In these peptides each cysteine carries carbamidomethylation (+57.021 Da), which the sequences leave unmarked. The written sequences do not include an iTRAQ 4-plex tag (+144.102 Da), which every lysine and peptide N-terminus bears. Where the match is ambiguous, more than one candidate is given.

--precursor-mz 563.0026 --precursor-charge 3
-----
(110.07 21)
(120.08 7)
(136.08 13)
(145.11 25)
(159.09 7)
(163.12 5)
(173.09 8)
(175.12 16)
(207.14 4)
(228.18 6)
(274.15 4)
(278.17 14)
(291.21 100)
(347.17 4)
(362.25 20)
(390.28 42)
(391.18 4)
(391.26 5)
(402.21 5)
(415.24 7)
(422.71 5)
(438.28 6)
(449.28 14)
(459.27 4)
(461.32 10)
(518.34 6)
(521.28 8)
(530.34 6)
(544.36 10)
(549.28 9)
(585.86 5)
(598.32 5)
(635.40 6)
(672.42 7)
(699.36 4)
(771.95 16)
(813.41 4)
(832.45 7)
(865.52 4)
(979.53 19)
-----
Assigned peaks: {"y1": 291.21, "y2": 362.25, "y5": 672.42, "y9++": 585.86, "y10++": 635.40, "y3-NH3": 459.27, "immonium W": 159.09, "intact tag": 145.11}
Best hit: SWVQTLRPVNAK
Estimated confidence: 90%
Molecular formula: C71[13C]6H127N21[15N]2O19
Matched intensity: 37%
Protein: Tripeptidyl-peptidase 2 (Tpp2, Q64514)
Taxon: Mus musculus
Precursor neutral mass: 1685.986 Da

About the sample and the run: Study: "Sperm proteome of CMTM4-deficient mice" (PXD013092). Taxon: Mus musculus. Recorded for this sample: material: sperm; itraq mix: Cmtm4 knockout and wild type. The digest was prepared with trypsin. Note that the instrument was Q Exactive.